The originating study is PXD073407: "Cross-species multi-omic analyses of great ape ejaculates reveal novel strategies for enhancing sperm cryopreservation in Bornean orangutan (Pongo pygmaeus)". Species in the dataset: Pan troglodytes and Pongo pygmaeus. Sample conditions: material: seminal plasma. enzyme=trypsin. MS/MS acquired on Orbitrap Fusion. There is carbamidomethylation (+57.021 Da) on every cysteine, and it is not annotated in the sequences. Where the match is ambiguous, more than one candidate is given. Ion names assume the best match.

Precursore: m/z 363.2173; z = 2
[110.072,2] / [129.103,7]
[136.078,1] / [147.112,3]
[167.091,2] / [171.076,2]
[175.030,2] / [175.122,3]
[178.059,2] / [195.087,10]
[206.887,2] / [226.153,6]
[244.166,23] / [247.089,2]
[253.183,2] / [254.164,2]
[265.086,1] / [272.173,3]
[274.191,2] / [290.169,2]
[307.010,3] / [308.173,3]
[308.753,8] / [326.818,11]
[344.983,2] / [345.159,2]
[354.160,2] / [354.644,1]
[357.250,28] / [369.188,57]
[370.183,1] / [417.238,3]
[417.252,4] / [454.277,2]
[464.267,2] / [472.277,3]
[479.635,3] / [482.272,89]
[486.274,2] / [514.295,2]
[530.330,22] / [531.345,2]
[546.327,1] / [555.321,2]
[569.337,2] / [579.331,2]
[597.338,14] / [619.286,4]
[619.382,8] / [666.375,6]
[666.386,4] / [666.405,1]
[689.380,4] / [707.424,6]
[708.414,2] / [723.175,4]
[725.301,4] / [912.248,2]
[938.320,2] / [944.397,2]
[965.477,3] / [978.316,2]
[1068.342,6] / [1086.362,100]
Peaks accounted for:
129.103	y1-H2O
147.112	y1
244.166	y2
290.169	b6++
454.277	a5
464.267	b5-H2O
482.272	b5
579.331	b6
Top hit: QPGAKPK
Est. probability: 40%
Neutral mass: 724.420 Da